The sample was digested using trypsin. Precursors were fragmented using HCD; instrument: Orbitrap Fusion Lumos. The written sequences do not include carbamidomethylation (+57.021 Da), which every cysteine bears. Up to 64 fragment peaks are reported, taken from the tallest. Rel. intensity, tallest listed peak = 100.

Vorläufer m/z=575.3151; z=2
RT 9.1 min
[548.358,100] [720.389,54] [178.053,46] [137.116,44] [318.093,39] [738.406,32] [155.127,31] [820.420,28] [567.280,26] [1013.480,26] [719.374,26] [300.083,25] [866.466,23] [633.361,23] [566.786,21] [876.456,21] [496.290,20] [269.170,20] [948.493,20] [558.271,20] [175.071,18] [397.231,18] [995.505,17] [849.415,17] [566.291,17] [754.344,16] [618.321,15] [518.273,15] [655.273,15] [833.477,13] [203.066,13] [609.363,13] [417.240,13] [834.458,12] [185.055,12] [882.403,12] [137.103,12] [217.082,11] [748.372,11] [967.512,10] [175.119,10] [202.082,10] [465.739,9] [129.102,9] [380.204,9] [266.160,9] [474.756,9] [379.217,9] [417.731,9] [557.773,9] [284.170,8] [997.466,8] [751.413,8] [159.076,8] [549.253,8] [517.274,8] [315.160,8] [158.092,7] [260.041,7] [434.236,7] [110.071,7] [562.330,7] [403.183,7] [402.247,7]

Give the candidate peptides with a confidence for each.
R(+10.01)VTELEQEK(+8.01) (confident, 99%)

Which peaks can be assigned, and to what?
137.116 = y1-H2O; 155.127 = y1; 266.160 = y2-H2O; 284.170 = y2; 609.363 = b5; 720.389 = b6-H2O; 738.406 = b6; 866.466 = b7; 967.512 = a8; 995.505 = b8

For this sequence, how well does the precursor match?
m/z (calc) = 575.3151; error = 0.0 ppm.

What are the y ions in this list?
y1 and y2.